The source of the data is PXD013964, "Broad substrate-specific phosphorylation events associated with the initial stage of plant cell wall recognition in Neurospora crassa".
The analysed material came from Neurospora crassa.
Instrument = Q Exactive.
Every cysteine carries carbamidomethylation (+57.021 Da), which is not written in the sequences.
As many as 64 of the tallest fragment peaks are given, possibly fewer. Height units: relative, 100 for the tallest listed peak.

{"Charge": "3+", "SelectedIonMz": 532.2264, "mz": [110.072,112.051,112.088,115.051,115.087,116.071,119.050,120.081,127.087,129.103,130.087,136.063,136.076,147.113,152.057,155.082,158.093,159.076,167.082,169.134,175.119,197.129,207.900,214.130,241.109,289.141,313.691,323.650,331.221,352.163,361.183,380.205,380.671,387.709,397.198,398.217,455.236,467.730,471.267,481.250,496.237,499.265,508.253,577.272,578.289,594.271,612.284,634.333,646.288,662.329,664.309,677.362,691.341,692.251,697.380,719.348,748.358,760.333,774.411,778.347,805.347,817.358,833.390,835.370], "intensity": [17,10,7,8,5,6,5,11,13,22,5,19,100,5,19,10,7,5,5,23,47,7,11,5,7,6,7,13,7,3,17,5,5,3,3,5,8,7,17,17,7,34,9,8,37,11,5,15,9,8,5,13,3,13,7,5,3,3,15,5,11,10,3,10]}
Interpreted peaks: Y immonium 136.08 | y1 175.12 | b5 499.27 | b5-H2O 481.25 | y3 361.18 | a5 471.27 | a6 634.33 | internal-GP-CO 127.09 | F immonium 120.08 | internal-GP 155.08 | y9-H3PO4 835.37 | y4 508.25 | y5-H3PO4 577.27 | b6 662.33 | internal-GG 115.05 | y1-NH3 158.09 | R-NH3 immonium 112.09 | y5-H3PO4 2+ 289.14 | b2 214.13 | b4-H2O 380.21 | b4 398.22 | y6-H3PO4 664.31 | b7 719.35 | y8-H3PO4 778.35 | b9 833.39
Interpretation: RGPSTYGGGSS[+79.9663]FADR
Match probability: 0.85
Also possible: RGPSTYGGGS[+79.9663]SFADR [0.15]
Formula: C63H96N21O26P; Precursor error: +0.0 ppm; Share of listed intensity explained: 50%; Cleavages seen: 9 of 14; Precursor neutral mass: 1593.657 Da